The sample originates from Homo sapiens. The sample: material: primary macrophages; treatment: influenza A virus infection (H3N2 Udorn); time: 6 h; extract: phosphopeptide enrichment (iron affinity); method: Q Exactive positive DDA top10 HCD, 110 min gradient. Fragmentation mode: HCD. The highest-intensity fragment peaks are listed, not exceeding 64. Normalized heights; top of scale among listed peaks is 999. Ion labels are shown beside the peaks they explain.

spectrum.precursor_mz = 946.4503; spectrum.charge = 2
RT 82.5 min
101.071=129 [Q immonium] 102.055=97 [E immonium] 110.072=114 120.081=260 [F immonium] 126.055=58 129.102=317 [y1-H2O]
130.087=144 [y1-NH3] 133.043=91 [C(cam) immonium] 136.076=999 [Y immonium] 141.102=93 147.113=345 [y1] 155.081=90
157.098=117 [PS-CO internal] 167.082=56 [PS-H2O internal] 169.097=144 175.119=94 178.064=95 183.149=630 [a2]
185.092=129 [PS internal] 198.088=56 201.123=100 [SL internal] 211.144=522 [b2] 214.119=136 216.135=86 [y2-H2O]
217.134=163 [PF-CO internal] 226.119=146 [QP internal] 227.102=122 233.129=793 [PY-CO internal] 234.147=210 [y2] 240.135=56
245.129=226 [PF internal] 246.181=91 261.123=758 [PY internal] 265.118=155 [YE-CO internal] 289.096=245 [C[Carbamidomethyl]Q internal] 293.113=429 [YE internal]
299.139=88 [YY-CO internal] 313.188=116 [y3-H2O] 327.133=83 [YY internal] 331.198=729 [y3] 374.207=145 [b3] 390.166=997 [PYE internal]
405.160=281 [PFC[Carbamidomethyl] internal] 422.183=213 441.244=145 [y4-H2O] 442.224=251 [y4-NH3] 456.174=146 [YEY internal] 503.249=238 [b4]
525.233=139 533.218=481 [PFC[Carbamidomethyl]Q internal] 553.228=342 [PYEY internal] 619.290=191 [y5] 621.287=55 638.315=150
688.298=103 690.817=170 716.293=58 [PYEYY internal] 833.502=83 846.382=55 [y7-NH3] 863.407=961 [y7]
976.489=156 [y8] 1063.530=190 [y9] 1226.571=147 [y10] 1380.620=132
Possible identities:
* LPYEYYSLPFC[Carbamidomethyl]QPSK (prob. 0.99)
Mass error: -0.1 ppm
Explained intensity: 86%
Bonds covered: 11 of 14
From protein: Transmembrane 9 superfamily member 4 (TM9SF4, Q92544)
Residues: 54-68
Stretches of unproven order: L1-P2, P9-F10, C11-Q12